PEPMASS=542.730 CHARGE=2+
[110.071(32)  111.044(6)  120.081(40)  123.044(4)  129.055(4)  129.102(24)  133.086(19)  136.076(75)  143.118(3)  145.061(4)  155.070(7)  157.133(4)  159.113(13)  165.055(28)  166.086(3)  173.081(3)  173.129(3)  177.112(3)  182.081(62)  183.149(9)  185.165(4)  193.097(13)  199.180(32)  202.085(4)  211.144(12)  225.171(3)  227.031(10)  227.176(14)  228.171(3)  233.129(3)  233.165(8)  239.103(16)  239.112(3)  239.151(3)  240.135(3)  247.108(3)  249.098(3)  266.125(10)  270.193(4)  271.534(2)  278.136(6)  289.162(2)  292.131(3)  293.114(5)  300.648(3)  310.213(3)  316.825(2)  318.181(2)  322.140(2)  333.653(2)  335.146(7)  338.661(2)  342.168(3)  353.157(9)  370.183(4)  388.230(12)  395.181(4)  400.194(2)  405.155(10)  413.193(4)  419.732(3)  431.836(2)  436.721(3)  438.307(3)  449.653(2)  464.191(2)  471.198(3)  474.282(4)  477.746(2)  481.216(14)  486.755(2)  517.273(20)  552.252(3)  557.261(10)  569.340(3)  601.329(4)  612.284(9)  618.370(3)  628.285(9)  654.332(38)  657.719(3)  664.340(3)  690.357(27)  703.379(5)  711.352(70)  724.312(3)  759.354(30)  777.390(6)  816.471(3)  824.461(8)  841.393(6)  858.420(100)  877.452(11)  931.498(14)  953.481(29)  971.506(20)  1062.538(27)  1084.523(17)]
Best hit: SQHQFMSGY 99%
Modified residues: none
Elemental formula: C47H65N13O15S
Cleavages seen: 5 of 8
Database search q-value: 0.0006
Protein: Ectonucleotide pyrophosphatase/phosphodiesterase family member 1 (ENPP1, P22413)
Residues: 675-683
Measured neutral mass: 1083.445 Da
Explained peaks:
immonium Y: 136.076
y1+: 182.081
immonium F: 120.081
immonium H: 110.071
y2+: 239.103
b4+: 481.216
b5+: 628.285
b3+: 353.157
b3-H2O+: 335.146
internal-HQF: 413.193
b4-NH3+: 464.191

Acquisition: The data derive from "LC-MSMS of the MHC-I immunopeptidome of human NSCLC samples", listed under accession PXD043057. The sample derives from Homo sapiens. Recorded for this sample: material: lung tumor tissue; clinical group: non-small cell lung carcinoma; extract: MHC class I immunoprecipitation (W6/32), eluted peptides. Measurement was carried out with no protease digestion. The experiment used orbitrap as its mass spectrometer.